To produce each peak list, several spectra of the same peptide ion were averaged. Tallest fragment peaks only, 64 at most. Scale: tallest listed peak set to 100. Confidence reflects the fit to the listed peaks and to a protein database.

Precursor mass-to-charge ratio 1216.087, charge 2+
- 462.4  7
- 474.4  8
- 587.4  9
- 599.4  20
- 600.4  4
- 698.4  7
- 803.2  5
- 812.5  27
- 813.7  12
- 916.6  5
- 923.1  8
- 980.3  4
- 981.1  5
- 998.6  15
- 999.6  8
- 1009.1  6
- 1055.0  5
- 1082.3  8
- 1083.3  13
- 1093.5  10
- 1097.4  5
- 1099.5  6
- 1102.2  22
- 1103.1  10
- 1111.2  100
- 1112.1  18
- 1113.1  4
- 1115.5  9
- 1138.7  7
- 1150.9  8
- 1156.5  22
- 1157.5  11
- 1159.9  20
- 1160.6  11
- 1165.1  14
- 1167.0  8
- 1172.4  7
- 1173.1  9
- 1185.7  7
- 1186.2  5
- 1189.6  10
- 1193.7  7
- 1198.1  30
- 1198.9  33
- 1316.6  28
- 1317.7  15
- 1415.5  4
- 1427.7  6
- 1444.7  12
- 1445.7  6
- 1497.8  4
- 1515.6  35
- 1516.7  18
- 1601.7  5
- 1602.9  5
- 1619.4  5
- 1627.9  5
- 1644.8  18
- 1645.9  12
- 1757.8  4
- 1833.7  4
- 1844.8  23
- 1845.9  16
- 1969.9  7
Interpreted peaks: y4 = 462.4, b6 = 587.4, y5 = 599.4, y5 iso1 = 600.4, y6 = 698.4, y7 = 812.5, b9 = 916.6, y17++ = 923.1, y9 = 998.6, y9 iso1 = 999.6, y19++ = 1009.1, b11-H2O = 1097.4, y10 = 1099.5, y21-H2O++ = 1102.2, y21++ = 1111.2, b11 = 1115.5, y11-H2O = 1138.7, y11 = 1156.5, y11 iso1 = 1157.5, y22++ = 1159.9, y12 = 1316.6, y12 iso1 = 1317.7, b14-H2O = 1415.5, y13-NH3 = 1427.7, y13 = 1444.7, y13 iso1 = 1445.7, y14-H2O = 1497.8, y14 = 1515.6, y14 iso1 = 1516.7, b16-H2O = 1601.7, b16-NH3 = 1602.9, y15-NH3 = 1627.9, y15 = 1644.8, y15 iso1 = 1645.9, y16 = 1757.8, y17 = 1844.8, y17 iso1 = 1845.9, b19 = 1969.9
Ranking: {"LPGFGDSIEAQC(+57.02)GTSVNVHSSLR": "99%"}
Theoretical neutral mass: 2430.1598 Da; Residues whose order the peaks leave open: G3-F4, G5-D6, S15-V16, S20-R23

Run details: Derived from Gallus gallus. These are CID spectra. Fragment m/z values are accurate only to about 0.5.